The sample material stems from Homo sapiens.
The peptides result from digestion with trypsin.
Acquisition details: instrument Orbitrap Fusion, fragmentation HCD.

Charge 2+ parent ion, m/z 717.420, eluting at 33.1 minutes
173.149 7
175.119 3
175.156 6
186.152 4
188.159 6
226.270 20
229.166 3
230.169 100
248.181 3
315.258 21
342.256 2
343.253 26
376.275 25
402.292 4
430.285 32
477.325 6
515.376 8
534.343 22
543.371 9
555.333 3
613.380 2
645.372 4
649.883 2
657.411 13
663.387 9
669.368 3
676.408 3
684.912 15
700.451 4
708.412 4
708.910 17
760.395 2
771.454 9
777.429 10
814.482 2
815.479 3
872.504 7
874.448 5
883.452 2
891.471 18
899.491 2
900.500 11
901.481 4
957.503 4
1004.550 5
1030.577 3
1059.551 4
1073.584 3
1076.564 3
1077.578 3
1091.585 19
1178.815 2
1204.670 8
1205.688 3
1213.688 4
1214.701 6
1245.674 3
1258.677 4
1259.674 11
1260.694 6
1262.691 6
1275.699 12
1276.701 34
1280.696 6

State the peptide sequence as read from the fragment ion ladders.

A neutral mass of 1432.825 Da follows from the precursor at m/z 717.420 with charge 2+.

From a start of water plus a proton (19.018), the y ions read from the C-terminal end:
y1 376.275: +357.257 = K(+229.16)
y2 477.325: +101.050 = T
y3 534.343: +57.018 = G
y4 663.387: +129.044 = E
y5 777.429: +114.042 = N
y6 891.471: +114.042 = N
y7 1004.550: +113.079 = L/I
y8 1091.585: +87.035 = S
MH+ exceeds the last y ion by 342.25, corresponding to L/I with the terminal +229.16

b series from the N-terminal end, starting value H+ (1.007):
b1 343.253: +342.246 = L/I with the terminal +229.16
b2 430.285: +87.032 = S
b3 543.371: +113.086 = L/I
b4 657.411: +114.040 = N
b5 771.454: +114.043 = N
b6 900.500: +129.046 = E
Remaining mass between the last b ion and MH+ - H2O: 515.32 = residues left unassigned

For the matched peptide, (+229.16)-LSINNEGTK(+229.16), the calculated mass is 1432.829 Da. The ladders do not distinguish L from I.

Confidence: 0.99
Peak identities: 230.169 is whole tag, 315.258 is a1+, 343.253 is b1+, 376.275 is y1+, 402.292 is a2+, 430.285 is b2+, 477.325 is y2+, 515.376 is a3+, 534.343 is y3+, 543.371 is b3+, 645.372 is y4-H2O+, 657.411 is b4+, 663.387 is y4+, 708.412 is p-H2O++, 708.910 is p-NH3++, 760.395 is y5-NH3+, 771.454 is b5+, 777.429 is y5+, 872.504 is a6+, 874.448 is y6-NH3+, 891.471 is y6+, 900.500 is b6+, 1004.550 is y7+, 1073.584 is y8-H2O+, 1091.585 is y8+